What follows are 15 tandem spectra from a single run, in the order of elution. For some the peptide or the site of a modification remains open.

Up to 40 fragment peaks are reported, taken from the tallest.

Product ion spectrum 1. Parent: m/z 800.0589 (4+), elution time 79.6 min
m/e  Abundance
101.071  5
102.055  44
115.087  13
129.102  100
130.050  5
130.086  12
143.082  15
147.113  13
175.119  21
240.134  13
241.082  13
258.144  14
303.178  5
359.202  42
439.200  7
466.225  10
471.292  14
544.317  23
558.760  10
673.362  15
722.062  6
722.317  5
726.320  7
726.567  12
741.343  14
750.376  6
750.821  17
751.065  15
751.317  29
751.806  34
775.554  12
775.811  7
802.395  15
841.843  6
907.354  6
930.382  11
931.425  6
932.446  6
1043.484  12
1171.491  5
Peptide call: EDDEPEEEDEEEMGHAETY(ph)AEYMPIK selected as M+2, probability 0.25; EDDEPEEEDEEEMGHAETYAEY(ph)MPIK selected as M+2, probability 0.15
Neutral mass: 3196.206 Da (M+2 peak)
Ion assignments (first sequence):
m/z 129.102: y1-18
m/z 102.055: a1
m/z 147.113: y1
m/z 130.086: y1-17

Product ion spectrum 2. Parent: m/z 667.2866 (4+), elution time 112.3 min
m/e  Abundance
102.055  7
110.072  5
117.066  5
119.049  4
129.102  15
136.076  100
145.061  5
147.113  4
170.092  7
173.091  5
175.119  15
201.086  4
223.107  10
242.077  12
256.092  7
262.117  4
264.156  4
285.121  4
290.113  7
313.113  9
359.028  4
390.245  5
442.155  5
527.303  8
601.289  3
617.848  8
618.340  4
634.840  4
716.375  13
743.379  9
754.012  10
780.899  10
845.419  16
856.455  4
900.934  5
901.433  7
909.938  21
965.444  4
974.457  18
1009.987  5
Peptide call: GSYGS(ph)DAEEEEYRQQLSEHSKR selected as M+1, probability 0.65; GS(ph)YGSDAEEEEYRQQLSEHSKR selected as M+1, probability 0.20; GSY(ph)GSDAEEEEYRQQLSEHSKR selected as M+1, probability 0.15
Source protein: Tight junction protein 2 (TJP2, Q9UDY2)
Location: 1155-1176
Neutral mass: 2665.117 Da (M+1 peak)
Ion assignments (first sequence):
m/z 136.076: Y immonium
m/z 909.938: y14^2
m/z 974.457: y15^2
m/z 845.419: y13^2
m/z 175.119: y1
m/z 716.375: y11^2
m/z 780.899: y12^2
m/z 743.379: y6
m/z 527.303: y4
m/z 102.055: E immonium
m/z 290.113: b3-18
m/z 901.433: y14-17^2
m/z 900.934: y14-18^2
m/z 1009.987: y16^2
m/z 117.066: a2
m/z 390.245: y3
m/z 110.072: H immonium
m/z 173.091: AE-28 internal
m/z 145.061: b2
m/z 264.156: y4^2
m/z 201.086: AE internal
m/z 965.444: y15-18^2
m/z 856.455: y7
m/z 634.840: y10^2

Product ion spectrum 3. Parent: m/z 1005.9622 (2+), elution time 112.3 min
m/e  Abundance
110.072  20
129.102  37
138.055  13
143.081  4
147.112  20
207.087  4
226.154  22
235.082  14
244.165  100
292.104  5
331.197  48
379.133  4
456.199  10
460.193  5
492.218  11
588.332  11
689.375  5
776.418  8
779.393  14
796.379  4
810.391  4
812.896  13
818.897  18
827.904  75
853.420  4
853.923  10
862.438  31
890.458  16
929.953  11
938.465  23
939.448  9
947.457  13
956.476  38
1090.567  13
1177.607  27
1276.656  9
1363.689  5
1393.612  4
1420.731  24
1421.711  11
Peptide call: STPS(ph)HGSVSSLNSTGSLSPK selected as M+1, probability 0.65; S(ph)TPSHGSVSSLNSTGSLSPK selected as M+1, probability 0.20; ST(ph)PSHGSVSSLNSTGSLSPK selected as M+1, probability 0.10
Source protein: Epidermal growth factor receptor substrate 15-like 1 (EPS15L1, Q9UBC2)
Location: 238-257
Neutral mass: 2009.910 Da (M+1 peak)
Ion assignments (first sequence):
m/z 244.165: y2
m/z 331.197: y3
m/z 956.476: prec-98^2
m/z 129.102: y1-18
m/z 862.438: y18-98^2
m/z 1177.607: y12
m/z 1420.731: y15
m/z 226.154: y2-18
m/z 147.112: y1
m/z 110.072: H immonium
m/z 890.458: y9
m/z 779.393: y16^2
m/z 1090.567: y11
m/z 492.218: b5-98
m/z 588.332: y6
m/z 1276.656: y13
m/z 776.418: y8
m/z 1363.689: y14
m/z 689.375: y7

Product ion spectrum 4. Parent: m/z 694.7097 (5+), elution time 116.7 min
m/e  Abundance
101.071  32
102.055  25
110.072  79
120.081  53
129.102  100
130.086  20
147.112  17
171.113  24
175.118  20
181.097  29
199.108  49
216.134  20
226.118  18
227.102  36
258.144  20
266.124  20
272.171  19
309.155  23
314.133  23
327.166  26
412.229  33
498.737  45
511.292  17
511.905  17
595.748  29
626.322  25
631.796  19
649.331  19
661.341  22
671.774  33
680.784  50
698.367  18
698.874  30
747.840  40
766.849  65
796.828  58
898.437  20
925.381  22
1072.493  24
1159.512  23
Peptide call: RTNSDS(ph)ALHQSTMTPTQPESFSSGSQDVHQK selected as M+1, probability 0.40; RTNS(ph)DSALHQSTMTPTQPESFSSGSQDVHQK selected as M+1, probability 0.30; RT(ph)NSDSALHQSTMTPTQPESFSSGSQDVHQK selected as M+1, probability 0.15
Source protein: CREB-regulated transcription coactivator 1 (CRTC1, Q6UUV9)
Location: 148-178
Neutral mass: 3468.512 Da (M+1 peak)
Ion assignments (first sequence):
m/z 129.102: y1-18
m/z 110.072: H immonium
m/z 766.849: y14^2
m/z 796.828: b14-18^2
m/z 120.081: F immonium
m/z 680.784: b12-18^2
m/z 199.108: TP internal
m/z 227.102: PE internal
m/z 412.229: y3
m/z 101.071: Q immonium
m/z 595.748: b10^2
m/z 181.097: TP-18 internal
m/z 327.166: PTQ internal
m/z 102.055: E immonium
m/z 626.322: y5
m/z 171.113: TP-28 internal
m/z 1072.493: y10
m/z 314.133: PES internal
m/z 309.155: PTQ-18 internal
m/z 925.381: b8
m/z 898.437: y8
m/z 266.124: HQ internal
m/z 258.144: y2-17
m/z 130.086: y1-17
m/z 226.118: QP internal
m/z 511.292: y4
m/z 147.112: y1

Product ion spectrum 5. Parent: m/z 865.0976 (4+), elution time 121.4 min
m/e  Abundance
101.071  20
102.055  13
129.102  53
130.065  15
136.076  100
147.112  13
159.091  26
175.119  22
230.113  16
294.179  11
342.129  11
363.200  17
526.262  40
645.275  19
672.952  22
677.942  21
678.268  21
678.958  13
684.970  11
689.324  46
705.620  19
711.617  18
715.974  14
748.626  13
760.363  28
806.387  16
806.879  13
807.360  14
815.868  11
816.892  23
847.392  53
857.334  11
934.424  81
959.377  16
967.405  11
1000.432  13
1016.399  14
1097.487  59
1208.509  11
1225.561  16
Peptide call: RS(ph)RS(ph)HSDNDRPNC(cam)SWNTQYSSAYYTSR selected as M+2, probability 0.15; RSRS(ph)HS(ph)DNDRPNC(cam)SWNTQYSSAYYTSR selected as M+2, probability 0.15; RS(ph)RSHS(ph)DNDRPNC(cam)SWNTQYSSAYYTSR selected as M+2, probability 0.15; RSRS(ph)HSDNDRPNC(cam)S(ph)WNTQYSSAYYTSR selected as M+2, probability 0.10
Neutral mass: 3456.361 Da (M+2 peak)
Ion assignments (first sequence):
m/z 136.076: Y immonium
m/z 934.424: y8
m/z 1097.487: y9
m/z 847.392: y7
m/z 689.324: y5
m/z 526.262: y4
m/z 760.363: y6
m/z 159.091: W immonium
m/z 175.119: y1
m/z 101.071: Q immonium
m/z 363.200: y3
m/z 230.113: TQ internal
m/z 1225.561: y10
m/z 959.377: b15-98^2
m/z 1016.399: b16-98^2
m/z 1208.509: y10-17

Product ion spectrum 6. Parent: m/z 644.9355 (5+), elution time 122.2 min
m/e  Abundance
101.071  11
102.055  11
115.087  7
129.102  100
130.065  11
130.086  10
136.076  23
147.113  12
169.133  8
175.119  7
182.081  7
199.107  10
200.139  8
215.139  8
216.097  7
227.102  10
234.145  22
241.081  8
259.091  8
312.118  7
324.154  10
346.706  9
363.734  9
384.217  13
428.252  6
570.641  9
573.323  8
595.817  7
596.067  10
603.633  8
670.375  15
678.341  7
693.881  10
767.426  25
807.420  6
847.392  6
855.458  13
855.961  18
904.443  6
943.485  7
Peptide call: KKQQQLEEEAAKPPEPEKPVS(ph)PPPIESK selected as M+2, probability 0.90
Elemental formula: C139H229N36O49P
Bonds covered: 7 of 27
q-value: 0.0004
Source protein: Nuclear receptor corepressor 2 (NCOR2, Q9Y618)
Location: 195-222
Neutral mass: 3219.641 Da (M+2 peak)
Order not fixed by the main ion series: Q3-K12, P13-S21, P24-E26
Ion assignments:
m/z 129.102: b2^2
m/z 767.426: y7
m/z 234.145: y2
m/z 855.961: y16-98^2 iso1
m/z 670.375: y6
m/z 855.458: y16-98^2
m/z 384.217: y7^2
m/z 147.113: y1
m/z 101.071: Q immonium
m/z 102.055: E immonium
m/z 227.102: PE internal
m/z 199.107: PE-28 internal
m/z 324.154: PPE internal
m/z 130.086: y1-17
m/z 693.881: y13-98^2
m/z 200.139: AK internal
m/z 573.323: y5
m/z 241.081: EE-18 internal
m/z 259.091: EE internal
m/z 678.341: PPEPEK internal
m/z 904.443: y16^2

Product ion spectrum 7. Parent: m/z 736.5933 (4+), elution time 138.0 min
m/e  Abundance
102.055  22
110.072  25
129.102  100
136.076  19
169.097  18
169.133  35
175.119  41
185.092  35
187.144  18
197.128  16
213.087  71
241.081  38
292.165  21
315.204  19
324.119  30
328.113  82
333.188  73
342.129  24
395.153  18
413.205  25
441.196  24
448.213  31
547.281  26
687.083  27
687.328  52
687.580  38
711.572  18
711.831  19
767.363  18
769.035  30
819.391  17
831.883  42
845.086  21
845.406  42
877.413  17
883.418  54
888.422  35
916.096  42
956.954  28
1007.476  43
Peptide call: VPDDIYKTHLENNRFGGS(ph)GSQVDSAR selected as M+1, probability 0.85; VPDDIYKTHLENNRFGGSGS(ph)QVDSAR selected as M+1, probability 0.05
Elemental formula: C121H189N38O46P
Bonds covered: 7 of 25
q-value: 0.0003
Source protein: 26S proteasome non-ATPase regulatory subunit 2 (PSMD2, Q13200)
Location: 344-369
Neutral mass: 2942.344 Da (M+1 peak)
Order not fixed by the main ion series: D3-S18, G19-Q21, S24-A25
Ion assignments (first sequence):
m/z 328.113: PDD internal
m/z 333.188: y3
m/z 1007.476: y19-98^2
m/z 831.883: y16-98^2
m/z 175.119: y1
m/z 169.133: a2
m/z 888.422: y9-98
m/z 448.213: y4
m/z 956.954: y18-98^2
m/z 547.281: y5
m/z 110.072: H immonium
m/z 441.196: PDDI internal
m/z 102.055: E immonium
m/z 136.076: Y immonium
m/z 711.572: y25^4
m/z 767.363: y15-98^2
m/z 819.391: y8
m/z 197.128: b2

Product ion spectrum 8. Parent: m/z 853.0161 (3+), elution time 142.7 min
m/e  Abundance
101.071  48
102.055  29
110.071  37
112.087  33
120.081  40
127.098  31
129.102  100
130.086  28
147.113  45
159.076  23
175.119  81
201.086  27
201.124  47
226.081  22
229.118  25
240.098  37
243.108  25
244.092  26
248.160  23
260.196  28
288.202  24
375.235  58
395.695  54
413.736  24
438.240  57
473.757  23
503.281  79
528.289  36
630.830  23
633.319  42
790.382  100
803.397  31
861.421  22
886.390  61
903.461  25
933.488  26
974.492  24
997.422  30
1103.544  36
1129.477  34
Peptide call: RQKDFDIAEQNES(ph)S(ph)DEESLR selected as M+1, probability 0.90
Elemental formula: C97H156N30O47P2
Bonds covered: 8 of 19
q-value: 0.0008
Source protein: DnaJ homolog subfamily C member 1 (DNAJC1, Q96KC8)
Location: 467-486
Neutral mass: 2556.026 Da (M+1 peak)
Order not fixed by the main ion series: R1-D4, F5-D6, A8-E9, Q10-D15
Ion assignments:
m/z 790.382: b6
m/z 175.119: y1
m/z 375.235: y3
m/z 395.695: b6^2
m/z 101.071: Q immonium
m/z 633.319: y5
m/z 120.081: F immonium
m/z 528.289: b4
m/z 1103.544: b9
m/z 112.087: R-17 immonium
m/z 102.055: E immonium
m/z 903.461: b7
m/z 288.202: y2

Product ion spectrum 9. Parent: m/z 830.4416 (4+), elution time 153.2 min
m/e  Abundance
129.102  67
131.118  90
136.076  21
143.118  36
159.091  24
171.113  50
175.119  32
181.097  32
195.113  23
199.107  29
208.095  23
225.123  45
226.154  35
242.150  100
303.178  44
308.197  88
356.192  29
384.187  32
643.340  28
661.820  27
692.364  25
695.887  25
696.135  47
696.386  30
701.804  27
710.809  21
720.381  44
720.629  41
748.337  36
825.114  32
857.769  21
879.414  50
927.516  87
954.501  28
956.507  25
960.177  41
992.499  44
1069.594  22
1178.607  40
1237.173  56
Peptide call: LQPTPPIPAPAPKPAAPPRPLDRES(ph)PGVENK selected as M+1, probability 0.60
Neutral mass: 3317.737 Da (M+1 peak)
Ion assignments:
m/z 242.150: b2
m/z 129.102: y1-18
m/z 1237.173: y24-98^2
m/z 225.123: b2-17
m/z 960.177: y27^3
m/z 643.340: y6
m/z 956.507: y18-98^2
m/z 857.769: y24^3

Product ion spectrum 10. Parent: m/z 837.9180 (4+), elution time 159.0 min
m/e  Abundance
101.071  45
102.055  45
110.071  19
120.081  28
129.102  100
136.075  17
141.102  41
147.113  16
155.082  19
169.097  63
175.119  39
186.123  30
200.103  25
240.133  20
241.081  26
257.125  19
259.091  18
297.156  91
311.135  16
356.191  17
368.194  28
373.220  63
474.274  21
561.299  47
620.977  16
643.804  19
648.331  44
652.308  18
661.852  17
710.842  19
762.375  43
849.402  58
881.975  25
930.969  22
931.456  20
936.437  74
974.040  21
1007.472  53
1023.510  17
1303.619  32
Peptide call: LKQKIS(ph)EEQQQLQQALAPAQASSNSSTPTR selected as M+1, probability 0.85
Elemental formula: C136H232N43O53P
Bonds covered: 11 of 29
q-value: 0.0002
Source protein: Golgin subfamily A member 4 (GOLGA4, Q13439)
Location: 5-34
Neutral mass: 3347.643 Da (M+1 peak)
Order not fixed by the main ion series: L1-Q11, L12-A15, L16-A17, P18-Q20, S26-T27, P28-T29
Ion assignments:
m/z 297.156: PAQ internal
m/z 936.437: y9
m/z 169.097: AP internal
m/z 373.220: y3
m/z 849.402: y8
m/z 1007.472: y10
m/z 561.299: y5
m/z 101.071: Q immonium
m/z 102.055: E immonium
m/z 648.331: y6
m/z 762.375: y7
m/z 141.102: AP-28 internal
m/z 175.119: y1
m/z 1303.619: y13
m/z 368.194: APAQ internal
m/z 241.081: EE-18 internal
m/z 200.103: QA internal
m/z 881.975: b15-98^2
m/z 930.969: b15^2
m/z 974.040: b17-98^2
m/z 240.133: APA internal
m/z 257.125: QQ internal
m/z 710.842: b11^2
m/z 643.804: y13-17^2
m/z 652.308: y13^2
m/z 259.091: EE internal
m/z 661.852: b11-98^2
m/z 356.191: y3-17
m/z 620.977: b15^3

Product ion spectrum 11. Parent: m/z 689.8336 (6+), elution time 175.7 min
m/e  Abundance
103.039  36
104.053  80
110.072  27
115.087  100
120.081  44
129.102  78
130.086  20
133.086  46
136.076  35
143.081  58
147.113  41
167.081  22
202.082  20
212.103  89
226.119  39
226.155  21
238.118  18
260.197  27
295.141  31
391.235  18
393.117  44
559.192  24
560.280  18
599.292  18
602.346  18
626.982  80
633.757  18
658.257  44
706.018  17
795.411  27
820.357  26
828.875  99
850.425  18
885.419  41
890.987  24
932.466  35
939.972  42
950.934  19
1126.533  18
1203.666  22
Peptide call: AAPQS(ph)PSVPKKPGPPVLSSDPNMLSNEEAGHHFEQMLK selected as M+2, probability 0.35; AAPQS(ph)PSVPKKPGPPVLSSDPN(deam)MLSNEEAGHHFEQMLK selected as M+1, probability 0.20; AAPQSPS(ph)VPKKPGPPVLSSDPNMLSNEEAGHHFEQMLK selected as M+2, probability 0.15; AAPQSPSVPKKPGPPVLS(ph)SDPNMLSNEEAGHHFEQMLK selected as M+2, probability 0.05
Neutral mass: 4132.958 Da (M+2 peak)
Ion assignments (first sequence):
m/z 115.087: a2
m/z 828.875: y14^2
m/z 212.103: PN internal
m/z 104.053: M immonium
m/z 129.102: y1-18
m/z 143.081: b2
m/z 120.081: F immonium
m/z 393.117: PQS(ph) internal
m/z 147.113: y1
m/z 885.419: y15^2
m/z 226.119: PQ internal
m/z 932.466: y7
m/z 795.411: y6
m/z 110.072: H immonium
m/z 260.197: y2
m/z 820.357: y14-17^2
m/z 226.155: PK internal
m/z 130.086: y1-17
m/z 202.082: SN internal
m/z 950.934: y16^2
m/z 599.292: y10^2
m/z 391.235: y3
m/z 1126.533: y9

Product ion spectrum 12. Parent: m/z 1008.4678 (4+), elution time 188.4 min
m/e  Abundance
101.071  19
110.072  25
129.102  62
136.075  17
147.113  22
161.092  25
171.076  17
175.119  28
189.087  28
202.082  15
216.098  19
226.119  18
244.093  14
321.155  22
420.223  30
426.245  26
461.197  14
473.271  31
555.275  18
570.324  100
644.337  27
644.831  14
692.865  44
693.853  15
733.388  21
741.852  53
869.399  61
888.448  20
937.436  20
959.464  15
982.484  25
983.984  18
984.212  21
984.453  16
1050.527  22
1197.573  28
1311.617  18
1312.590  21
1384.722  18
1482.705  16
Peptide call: S(ph)ASQDRLEEVAAPRPWPC(cam)STSQDALSQLGQEGWHR selected as M+1, probability 0.30; SAS(ph)QDRLEEVAAPRPWPC(cam)STSQDALSQLGQEGWHR selected as M+1, probability 0.25
Neutral mass: 4029.842 Da (M+1 peak)
Ion assignments (first sequence):
m/z 869.399: y7
m/z 1197.573: y10
m/z 175.119: y1
m/z 110.072: H immonium
m/z 982.484: y8
m/z 888.448: b16-98^2
m/z 937.436: b16^2
m/z 101.071: Q immonium
m/z 555.275: y4

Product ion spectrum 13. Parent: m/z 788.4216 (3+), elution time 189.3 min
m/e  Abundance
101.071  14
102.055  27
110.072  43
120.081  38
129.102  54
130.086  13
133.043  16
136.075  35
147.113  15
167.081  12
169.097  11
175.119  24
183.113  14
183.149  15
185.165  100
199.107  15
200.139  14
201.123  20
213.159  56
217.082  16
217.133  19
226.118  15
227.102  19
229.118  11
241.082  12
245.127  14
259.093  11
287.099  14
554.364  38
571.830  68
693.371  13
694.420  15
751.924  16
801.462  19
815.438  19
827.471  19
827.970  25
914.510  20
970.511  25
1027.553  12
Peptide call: unassigned
Neutral mass: 2362.243 Da

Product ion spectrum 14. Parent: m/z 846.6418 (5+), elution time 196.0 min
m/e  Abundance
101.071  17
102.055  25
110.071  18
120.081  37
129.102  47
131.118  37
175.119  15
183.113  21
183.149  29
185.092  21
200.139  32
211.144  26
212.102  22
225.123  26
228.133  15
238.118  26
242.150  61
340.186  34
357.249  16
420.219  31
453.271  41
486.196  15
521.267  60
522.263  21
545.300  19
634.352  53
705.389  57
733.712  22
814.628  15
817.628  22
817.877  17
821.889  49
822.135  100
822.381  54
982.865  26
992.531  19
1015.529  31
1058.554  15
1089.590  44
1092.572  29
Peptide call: QGSFTIEKPS(ph)PNIPIELIPHINKQTSSTPSSLALTSASR selected as M+2, probability 0.30; QGS(ph)FTIEKPSPNIPIELIPHINKQTSSTPSSLALTSASR selected as M+2, probability 0.05; QGSFTIEKPSPNIPIELIPHINKQTSST(ph)PSSLALTSASR selected as M+2, probability 0.05; QGSFT(ph)IEKPSPNIPIELIPHINKQTSSTPSSLALTSASR selected as M+2, probability 0.05
Neutral mass: 4228.173 Da (M+2 peak)
Ion assignments (first sequence):
m/z 521.267: y5
m/z 705.389: y7
m/z 634.352: y6
m/z 1089.590: y11
m/z 453.271: IPIE internal
m/z 120.081: F immonium
m/z 340.186: PIE internal
m/z 420.219: y4
m/z 102.055: E immonium
m/z 545.300: y11^2
m/z 992.531: y10
m/z 110.071: H immonium
m/z 101.071: a1
m/z 175.119: y1

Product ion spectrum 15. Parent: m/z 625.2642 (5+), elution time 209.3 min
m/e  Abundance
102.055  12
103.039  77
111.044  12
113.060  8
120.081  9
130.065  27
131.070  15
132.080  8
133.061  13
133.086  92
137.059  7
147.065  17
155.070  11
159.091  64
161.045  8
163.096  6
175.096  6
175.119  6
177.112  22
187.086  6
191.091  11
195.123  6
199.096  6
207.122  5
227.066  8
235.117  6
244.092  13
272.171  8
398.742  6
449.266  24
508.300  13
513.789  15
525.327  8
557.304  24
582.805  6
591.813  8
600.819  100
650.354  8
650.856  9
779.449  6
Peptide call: DQDS(ph)S(ph)DDERALEDWVSSETSALPRPR selected as M+1, probability 0.85
Elemental formula: C121H191N37O56P2
Bonds covered: 10 of 25
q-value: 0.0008
Source protein: DDB1- and CUL4-associated factor 8 (DCAF8, Q5TAQ9)
Location: 126-151
Neutral mass: 3121.285 Da (M+1 peak)
Order not fixed by the main ion series: D1-Q2, D3-W14, S20-L22, P23-R24
Ion assignments:
m/z 600.819: y11^2
m/z 159.091: W immonium
m/z 449.266: y8^2
m/z 557.304: y10^2
m/z 513.789: y9^2
m/z 244.092: b2
m/z 508.300: y4-17
m/z 102.055: E immonium
m/z 650.856: y12^2 iso1
m/z 272.171: y2
m/z 227.066: b2-17
m/z 650.354: y12^2
m/z 525.327: y4
m/z 591.813: y11-18^2
m/z 398.742: y7^2
m/z 779.449: y7-17
m/z 175.119: y1

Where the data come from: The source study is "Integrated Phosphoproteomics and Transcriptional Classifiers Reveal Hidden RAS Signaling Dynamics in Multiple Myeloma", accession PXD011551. The sample under study is from Homo sapiens. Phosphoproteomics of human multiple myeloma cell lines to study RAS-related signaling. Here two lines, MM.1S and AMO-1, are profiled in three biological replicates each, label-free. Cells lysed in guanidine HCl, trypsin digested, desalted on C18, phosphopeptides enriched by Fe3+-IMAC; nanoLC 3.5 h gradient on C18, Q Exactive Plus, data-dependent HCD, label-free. Conditions of this sample: health: multiple myeloma; strain: AMO-1; extract: phosphopeptide enrichment (Fe3+-IMAC). Proteins were proteolysed with trypsin. Recorded with HCD fragmentation (instrument: Q Exactive Plus).